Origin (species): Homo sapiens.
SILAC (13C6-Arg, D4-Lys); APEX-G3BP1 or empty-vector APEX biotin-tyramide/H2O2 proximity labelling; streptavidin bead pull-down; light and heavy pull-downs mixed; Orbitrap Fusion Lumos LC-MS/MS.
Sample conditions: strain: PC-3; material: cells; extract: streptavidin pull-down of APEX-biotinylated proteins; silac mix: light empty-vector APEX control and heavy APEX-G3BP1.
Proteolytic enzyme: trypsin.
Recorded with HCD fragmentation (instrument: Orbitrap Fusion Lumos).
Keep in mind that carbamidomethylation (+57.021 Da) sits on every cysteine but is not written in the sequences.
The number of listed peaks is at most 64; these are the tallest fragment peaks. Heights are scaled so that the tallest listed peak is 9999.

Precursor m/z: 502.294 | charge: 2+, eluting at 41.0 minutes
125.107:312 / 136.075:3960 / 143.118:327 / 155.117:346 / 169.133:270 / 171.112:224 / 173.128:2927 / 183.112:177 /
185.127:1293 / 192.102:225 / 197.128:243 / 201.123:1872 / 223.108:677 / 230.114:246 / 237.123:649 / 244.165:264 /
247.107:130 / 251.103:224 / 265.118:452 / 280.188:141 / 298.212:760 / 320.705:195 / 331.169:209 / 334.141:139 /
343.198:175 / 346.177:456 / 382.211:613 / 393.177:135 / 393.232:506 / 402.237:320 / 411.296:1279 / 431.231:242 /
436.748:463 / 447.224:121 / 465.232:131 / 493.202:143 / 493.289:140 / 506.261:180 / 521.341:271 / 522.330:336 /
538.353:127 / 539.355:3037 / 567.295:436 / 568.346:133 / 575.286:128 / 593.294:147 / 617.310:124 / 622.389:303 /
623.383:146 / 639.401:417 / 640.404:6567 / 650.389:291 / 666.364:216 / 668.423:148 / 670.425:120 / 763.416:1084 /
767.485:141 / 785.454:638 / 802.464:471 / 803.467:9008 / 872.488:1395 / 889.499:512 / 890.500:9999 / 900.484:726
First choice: LSYTQLLR(+10.01) 0.99
Mods: a heavy SILAC label on R8; Cleavages seen: 7 of 7; Protein: Plectin (PLEC, Q15149); Position in protein: 3992-3999
What each peak is:
125.107:312 ? / 136.075:3960 imm(Y) / 143.118:327 ? / 155.117:346 ? / 169.133:270 ? / 171.112:224 ? / 173.128:2927 a2 / 183.112:177 b2-18 /
185.127:1293 y1 / 192.102:225 ? / 197.128:243 ? / 201.123:1872 b2 / 223.108:677 int(SY-28) / 230.114:246 int(TQ) / 237.123:649 int(YT-28) / 244.165:264 ? /
247.107:130 int(YT-18) / 251.103:224 int(SY) / 265.118:452 int(YT) / 280.188:141 ? / 298.212:760 y2 / 320.705:195 y5^2 / 331.169:209 ? / 334.141:139 ? /
343.198:175 int(TQL) / 346.177:456 b3-18 / 382.211:613 ? / 393.177:135 int(YTQ) / 393.232:506 y6-18^2 / 402.237:320 y6^2 / 411.296:1279 y3 / 431.231:242 ? /
436.748:463 y7-18^2 / 447.224:121 b4-18 / 465.232:131 b4 / 493.202:143 ? / 493.289:140 parent-18^2 / 506.261:180 int(YTQL) / 521.341:271 y4-18 / 522.330:336 y4-17 /
538.353:127 ? / 539.355:3037 y4 / 567.295:436 ? / 568.346:133 ? / 575.286:128 b5-18 / 593.294:147 b5 / 617.310:124 ? / 622.389:303 y5-18 /
623.383:146 ? / 639.401:417 ? / 640.404:6567 y5 / 650.389:291 ? / 666.364:216 ? / 668.423:148 ? / 670.425:120 ? / 763.416:1084 ? /
767.485:141 ? / 785.454:638 y6-18 / 802.464:471 ? / 803.467:9008 y6 / 872.488:1395 y7-18 / 889.499:512 ? / 890.500:9999 y7 / 900.484:726 ?